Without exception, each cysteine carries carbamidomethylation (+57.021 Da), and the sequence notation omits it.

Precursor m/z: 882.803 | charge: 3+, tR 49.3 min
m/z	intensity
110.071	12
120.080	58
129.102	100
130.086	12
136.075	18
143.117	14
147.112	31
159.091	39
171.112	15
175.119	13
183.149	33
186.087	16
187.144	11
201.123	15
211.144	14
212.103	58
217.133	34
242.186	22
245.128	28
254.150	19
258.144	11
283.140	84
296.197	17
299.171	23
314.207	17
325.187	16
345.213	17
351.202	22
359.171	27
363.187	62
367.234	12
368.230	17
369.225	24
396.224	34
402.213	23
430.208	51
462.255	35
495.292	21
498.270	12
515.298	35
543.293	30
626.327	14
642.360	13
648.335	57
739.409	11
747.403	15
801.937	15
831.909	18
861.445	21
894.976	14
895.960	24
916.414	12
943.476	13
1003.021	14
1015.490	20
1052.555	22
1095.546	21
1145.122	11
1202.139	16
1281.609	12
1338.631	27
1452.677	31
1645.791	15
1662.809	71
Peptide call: FPNAIVTIKPINGGESFNVWVSEK
Reliability: 0.99
Modifications: none
Molecular formula: C123H188N30O35
Share of listed intensity explained: 80%
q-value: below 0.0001
Residues whose order the peaks leave open: F1-P2, T7-I8, P10-I11, G14-E15, S16-F17, S22-E23
Annotated peaks: y1-18 129.102 | int(PNA) 283.140 | y15 1662.809 | y3 363.187 | immonium F 120.080 | int(PN) 212.103 | y5 648.335 | b4 430.208 | immonium W 159.091 | y4 462.255 | a5 515.298 | a2 217.133 | int(PNAI) 396.224 | int(PI-28) 183.149 | y1 147.112 | y13 1452.677 | b5 543.293 | b2 245.128 | y12 1338.631 | b3 359.171 | y16(2+) 895.960 | a4 402.213 | int(NAI) 299.171 | y19(2+) 1052.555 | int(IK) 242.186 | int(PNAIV) 495.292 | y7 861.445 | y9 1095.546 | y15(2+) 831.909 | int(IVT-18) 296.197 | int(IVT) 314.207 | int(NA) 186.087 | int(PIN) 325.187 | int(VT) 201.123 | y6 747.403 | y15-17 1645.791 | int(PI) 211.144 | y18(2+) 1003.021 | b6 642.360 | y1-17 130.086 | y11 1281.609 | y2-18 258.144

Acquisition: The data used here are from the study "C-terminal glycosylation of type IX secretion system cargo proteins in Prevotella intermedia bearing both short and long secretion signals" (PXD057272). Sample species: Prevotella intermedia ATCC 25611 = DSM 20706. Experimental condition: strain: ATCC 25611; medium: brain-heart infusion and tryptic soy broth with hemin, vitamin K and cysteine; time: 24 h growth. Proteolytic enzyme: trypsin. MS instrument: Orbitrap Fusion Lumos.